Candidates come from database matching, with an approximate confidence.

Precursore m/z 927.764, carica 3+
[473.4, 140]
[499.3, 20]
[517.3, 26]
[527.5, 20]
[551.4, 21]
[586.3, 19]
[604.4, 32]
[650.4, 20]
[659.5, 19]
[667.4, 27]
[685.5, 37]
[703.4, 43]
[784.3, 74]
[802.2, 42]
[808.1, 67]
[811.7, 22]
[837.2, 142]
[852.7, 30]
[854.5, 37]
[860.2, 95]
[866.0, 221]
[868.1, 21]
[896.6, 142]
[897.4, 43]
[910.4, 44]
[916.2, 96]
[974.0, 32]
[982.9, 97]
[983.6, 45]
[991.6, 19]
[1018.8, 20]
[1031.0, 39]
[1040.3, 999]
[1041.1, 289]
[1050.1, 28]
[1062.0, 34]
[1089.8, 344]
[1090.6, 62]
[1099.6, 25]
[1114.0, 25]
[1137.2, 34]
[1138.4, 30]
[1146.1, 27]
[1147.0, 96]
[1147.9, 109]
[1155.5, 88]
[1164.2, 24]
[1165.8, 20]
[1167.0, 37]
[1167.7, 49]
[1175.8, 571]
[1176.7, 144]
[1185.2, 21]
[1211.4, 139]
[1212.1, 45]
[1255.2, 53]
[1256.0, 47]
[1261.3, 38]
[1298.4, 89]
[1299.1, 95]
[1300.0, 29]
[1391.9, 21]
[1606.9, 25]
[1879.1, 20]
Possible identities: {"SVSSAGDVN(+0.98)GDGLDDLIIGAHQADPDNK": "90%", "SVSSAGDVNGDGLDDLIIGAHQ(+0.98)ADPDNK": "5%"}
These differ only in where the modification sits.
Modifications: deamidation on N9 | Calculated mass: 2780.2737 Da | Share of listed intensity explained: 58% | Bond coverage: 15 of 27 | Measured neutral mass: 2780.270 Da | Order not shown by the fragments: S1-V2, G10-D11, L16-Q22, A23-D24, P25-D26, N27-K28
Peaks accounted for for the first candidate:
473.4  y(4)
604.4  b(7)
703.4  b(8)
811.7  y(15)(2+)
837.2  y(25)(3+)
868.1  y(16)(2+)
896.6  y(17)(2+)
982.9  y(19)(2+)
1031.0  y(20)-H2O(2+)
1040.3  y(20)(2+)
1062.0  b(22)(2+)
1089.8  y(21)(2+)
1146.1  b(24)-H2O(2+)
1147.0  y(22)(2+)
1155.5  b(24)(2+)
1175.8  y(23)(2+)
1211.4  y(24)(2+)
1261.3  b(26)(2+)
1298.4  y(26)(2+)
1391.9  y(13)

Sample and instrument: Species in the dataset: Bathymodiolus thermophilus and Bathymodiolus azoricus. Sample conditions: material: gill tissue. The digest was prepared with trypsin. MS2 resolution: low (0.5 m/z tolerance).